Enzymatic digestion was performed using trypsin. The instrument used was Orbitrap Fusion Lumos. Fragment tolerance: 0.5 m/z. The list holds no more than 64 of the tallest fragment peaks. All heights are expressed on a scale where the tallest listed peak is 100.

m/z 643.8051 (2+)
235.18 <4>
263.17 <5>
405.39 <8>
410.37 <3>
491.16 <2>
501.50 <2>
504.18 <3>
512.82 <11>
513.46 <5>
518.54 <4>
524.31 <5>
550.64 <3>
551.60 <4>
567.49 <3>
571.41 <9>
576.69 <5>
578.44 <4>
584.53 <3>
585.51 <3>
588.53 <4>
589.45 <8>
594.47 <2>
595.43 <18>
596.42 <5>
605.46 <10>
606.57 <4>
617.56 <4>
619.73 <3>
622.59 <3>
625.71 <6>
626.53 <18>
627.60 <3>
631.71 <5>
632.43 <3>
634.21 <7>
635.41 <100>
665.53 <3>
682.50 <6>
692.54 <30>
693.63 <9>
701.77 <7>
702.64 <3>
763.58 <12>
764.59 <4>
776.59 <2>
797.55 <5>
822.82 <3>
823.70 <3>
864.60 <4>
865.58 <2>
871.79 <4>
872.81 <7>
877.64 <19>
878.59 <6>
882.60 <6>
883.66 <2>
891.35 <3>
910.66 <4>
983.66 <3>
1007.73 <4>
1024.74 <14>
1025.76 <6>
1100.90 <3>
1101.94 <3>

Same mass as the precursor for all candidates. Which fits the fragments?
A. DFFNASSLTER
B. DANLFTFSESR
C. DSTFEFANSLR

A, i.e. DFFNASSLTER.

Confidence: 99%
Fragment assignments: y(3) = 405.39, b(3) = 410.37, y(4)-NH3 = 501.50, y(9)++ = 512.82, y(4) = 518.54, b(4) = 524.31, b(5)-NH3 = 578.44, y(5)-NH3 = 588.53, b(5) = 595.43, b(5) iso1 = 596.42, y(5) = 605.46, y(5) iso1 = 606.57, b(6) = 682.50, y(6) = 692.54, y(6) iso1 = 693.63, y(7) = 763.58, y(7) iso1 = 764.59, b(8)-H2O = 864.60, y(8) = 877.64, y(8) iso1 = 878.59, b(8) = 882.60, b(8) iso1 = 883.66, b(9) = 983.66, y(9)-NH3 = 1007.73, y(9) = 1024.74, y(9) iso1 = 1025.76